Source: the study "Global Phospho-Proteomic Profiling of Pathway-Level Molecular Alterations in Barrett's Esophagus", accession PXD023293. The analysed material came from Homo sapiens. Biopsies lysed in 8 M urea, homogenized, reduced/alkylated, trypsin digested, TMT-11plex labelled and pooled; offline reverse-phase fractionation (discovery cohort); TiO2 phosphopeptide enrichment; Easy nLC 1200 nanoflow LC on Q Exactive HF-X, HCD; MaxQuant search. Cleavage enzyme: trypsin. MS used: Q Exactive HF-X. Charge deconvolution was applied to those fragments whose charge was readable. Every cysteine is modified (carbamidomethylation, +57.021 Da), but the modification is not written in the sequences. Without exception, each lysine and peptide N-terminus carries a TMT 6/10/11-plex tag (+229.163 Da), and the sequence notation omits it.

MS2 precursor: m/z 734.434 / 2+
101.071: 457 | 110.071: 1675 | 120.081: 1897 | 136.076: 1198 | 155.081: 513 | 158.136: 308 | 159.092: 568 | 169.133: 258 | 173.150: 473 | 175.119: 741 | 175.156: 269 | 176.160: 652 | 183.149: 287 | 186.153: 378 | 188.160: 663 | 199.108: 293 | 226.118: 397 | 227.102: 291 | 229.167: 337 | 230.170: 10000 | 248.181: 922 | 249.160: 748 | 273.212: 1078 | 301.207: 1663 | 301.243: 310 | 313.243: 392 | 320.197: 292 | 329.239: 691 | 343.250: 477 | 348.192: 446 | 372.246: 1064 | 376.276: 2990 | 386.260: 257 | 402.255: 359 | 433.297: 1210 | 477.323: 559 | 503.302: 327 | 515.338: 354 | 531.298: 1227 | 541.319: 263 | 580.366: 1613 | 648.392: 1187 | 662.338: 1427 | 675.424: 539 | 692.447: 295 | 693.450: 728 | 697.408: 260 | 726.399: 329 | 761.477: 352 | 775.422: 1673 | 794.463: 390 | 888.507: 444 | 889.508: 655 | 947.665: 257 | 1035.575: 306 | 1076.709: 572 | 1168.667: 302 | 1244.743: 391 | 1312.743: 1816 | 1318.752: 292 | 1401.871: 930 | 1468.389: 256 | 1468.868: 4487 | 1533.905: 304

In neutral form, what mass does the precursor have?
Evaluating 2 × (m/z − 1.00728) gives 1466.853 Da.

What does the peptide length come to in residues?
Its length is 9 residues.

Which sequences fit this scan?
1) ATEMLIFGK (0.99)

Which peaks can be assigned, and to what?
376.276: y1
433.297: y2
580.366: y3
693.450: y4
301.207: b1
402.255: b2
531.298: b3
662.338: b4
775.422: b5
888.507: b6
1035.575: b7
273.212: a1
503.302: a3
120.081: imm. F
230.170: tag ion

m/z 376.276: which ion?
Identity of m/z 376.276: y1 - the last residue (K), charge 1+.

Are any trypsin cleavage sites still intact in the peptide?
No missed cleavages.

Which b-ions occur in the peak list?
b1, b2, b3, b4, b5, b6 and b7.

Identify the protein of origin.
Enoyl-CoA delta isomerase 2 (ECI2, O75521), residues 296 to 304.